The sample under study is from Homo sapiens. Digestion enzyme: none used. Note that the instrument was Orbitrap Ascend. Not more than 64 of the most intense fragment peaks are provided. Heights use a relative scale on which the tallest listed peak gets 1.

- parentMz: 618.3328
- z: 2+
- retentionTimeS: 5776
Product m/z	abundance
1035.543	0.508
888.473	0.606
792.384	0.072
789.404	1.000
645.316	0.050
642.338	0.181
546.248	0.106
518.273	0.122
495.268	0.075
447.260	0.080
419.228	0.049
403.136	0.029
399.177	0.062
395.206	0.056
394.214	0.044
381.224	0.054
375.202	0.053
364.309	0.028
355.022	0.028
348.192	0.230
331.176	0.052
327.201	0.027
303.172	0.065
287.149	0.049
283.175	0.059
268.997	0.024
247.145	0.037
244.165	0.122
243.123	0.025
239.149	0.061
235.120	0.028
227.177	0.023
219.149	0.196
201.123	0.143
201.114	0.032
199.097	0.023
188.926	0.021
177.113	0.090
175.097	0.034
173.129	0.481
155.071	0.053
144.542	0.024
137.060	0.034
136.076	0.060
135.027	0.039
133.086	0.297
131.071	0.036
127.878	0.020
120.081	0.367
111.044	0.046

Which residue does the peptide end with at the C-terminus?
Lysine, K.

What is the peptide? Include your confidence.
#1 SLFVFFNHPK (prob. 99%)

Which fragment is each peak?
{"imm F": 120.081, "a(2)": 173.129, "b(2)": 201.123, "internal-FV-CO": 219.149, "internal-HP": 235.120, "y(2)": 244.165, "internal-FV": 247.145, "b(3)": 348.192, "y(3)": 381.224, "internal-FVF": 394.214, "y(6) 2+": 395.206, "internal-FNH": 399.177, "b(4)": 447.260, "y(4)": 495.268, "y(8) 2+": 518.273, "internal-FFNH": 546.248, "y(5)": 642.338, "y(6)": 789.404, "y(7)": 888.473, "y(8)": 1035.543}